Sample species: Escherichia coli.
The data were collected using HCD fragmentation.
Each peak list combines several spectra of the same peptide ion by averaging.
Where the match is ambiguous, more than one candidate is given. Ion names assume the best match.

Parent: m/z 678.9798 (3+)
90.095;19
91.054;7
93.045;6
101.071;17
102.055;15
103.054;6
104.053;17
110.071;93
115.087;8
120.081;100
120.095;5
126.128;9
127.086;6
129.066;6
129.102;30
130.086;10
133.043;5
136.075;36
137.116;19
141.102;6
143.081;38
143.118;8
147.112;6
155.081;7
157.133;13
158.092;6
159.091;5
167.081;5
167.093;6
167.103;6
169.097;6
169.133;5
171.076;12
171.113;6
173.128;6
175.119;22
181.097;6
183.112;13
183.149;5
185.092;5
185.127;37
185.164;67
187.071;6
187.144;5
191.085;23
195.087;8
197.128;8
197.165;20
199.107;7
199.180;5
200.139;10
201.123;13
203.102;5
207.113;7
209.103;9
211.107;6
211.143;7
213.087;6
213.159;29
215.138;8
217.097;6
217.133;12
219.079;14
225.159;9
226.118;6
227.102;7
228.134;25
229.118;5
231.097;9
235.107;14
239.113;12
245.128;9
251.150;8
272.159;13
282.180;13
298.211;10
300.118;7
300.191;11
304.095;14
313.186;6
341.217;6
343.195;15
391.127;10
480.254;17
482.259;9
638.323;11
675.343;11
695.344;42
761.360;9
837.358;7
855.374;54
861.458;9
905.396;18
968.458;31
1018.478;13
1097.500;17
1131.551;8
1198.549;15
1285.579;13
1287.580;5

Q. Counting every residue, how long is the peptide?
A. 19 residues long.

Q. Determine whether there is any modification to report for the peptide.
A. Reportable modification: yes; carbamidomethylation on C12 and a heavy SILAC label on R19.

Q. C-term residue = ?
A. Arginine [R].

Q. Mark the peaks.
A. [(185.13, "y1 +R[+10.0083]"), (272.16, "y2 +S"), (343.20, "y3 +A"), (480.25, "y4 +H"), (638.32, "y6 +GT"), (695.34, "y7 +G"), (855.37, "y8 +C[+57.0215]"), (968.46, "y9 +L"), (1097.50, "y10 +E"), (1198.55, "y11 +T"), (1285.58, "y12 +S"), (213.16, "b2 +VL"), (300.19, "b3 +S"), (282.18, "b3-H2O"), (185.16, "a2"), (173.13, "internal-LS-CO"), (183.11, "internal-LS-H2O"), (191.09, "internal-SM-CO"), (201.12, "internal-LS"), (203.10, "internal-TE-CO"), (207.11, "internal-FS-CO"), (209.10, "internal-HA"), (213.09, "internal-TE-H2O"), (217.10, "internal-FS-H2O"), (219.08, "internal-SM"), (231.10, "internal-TE"), (235.11, "internal-FS"), (239.11, "internal-TH"), (304.10, "internal-MGD"), (391.13, "internal-SMGD"), (102.06, "immonium E"), (104.05, "immonium M"), (110.07, "immonium H"), (120.08, "immonium F"), (133.04, "immonium C(cam)")]

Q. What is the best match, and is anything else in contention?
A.
1. VLSMGDFSTELC[+57.0215]GGTHASR[+10.0083] (prob. 0.99)

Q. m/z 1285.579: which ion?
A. Peak m/z 1285.579 -> y12: the last 12 residues (STELCGGTHASR), charge 1+.

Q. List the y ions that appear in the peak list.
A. y1, y2, y3, y4, y6, y7, y8, y9, y10, y11 and y12.